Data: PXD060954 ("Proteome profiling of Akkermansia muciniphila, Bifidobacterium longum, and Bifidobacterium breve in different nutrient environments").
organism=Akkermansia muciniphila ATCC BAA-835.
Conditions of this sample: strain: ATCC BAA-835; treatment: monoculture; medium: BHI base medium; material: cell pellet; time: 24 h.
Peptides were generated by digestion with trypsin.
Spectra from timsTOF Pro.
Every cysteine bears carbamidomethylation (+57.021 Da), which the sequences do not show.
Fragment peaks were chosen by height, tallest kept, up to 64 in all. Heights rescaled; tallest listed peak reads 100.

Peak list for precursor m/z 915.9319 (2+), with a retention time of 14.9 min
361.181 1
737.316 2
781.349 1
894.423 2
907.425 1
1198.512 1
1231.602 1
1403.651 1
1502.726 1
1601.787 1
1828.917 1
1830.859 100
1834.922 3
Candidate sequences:
* GGDVVGDHTVIFASDGER 90%
Mods: none; Chemical formula: C77H119N23O29; Calculated monoisotopic mass: 1829.8544 Da; Bond coverage: 8 of 17; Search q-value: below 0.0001; From protein: 4-hydroxy-tetrahydrodipicolinate reductase (dapB, B2UMF1); Location: 186-203; Organism: Akkermansia muciniphila
Peak assignments:
- y3, 361.18
- y7, 781.35
- y8, 894.42
- y11, 1231.60
- y13, 1403.65
- y14, 1502.73
- y15, 1601.79
- b8, 737.32
- precursor-NH3^2+, 907.43
- precursor, 1830.86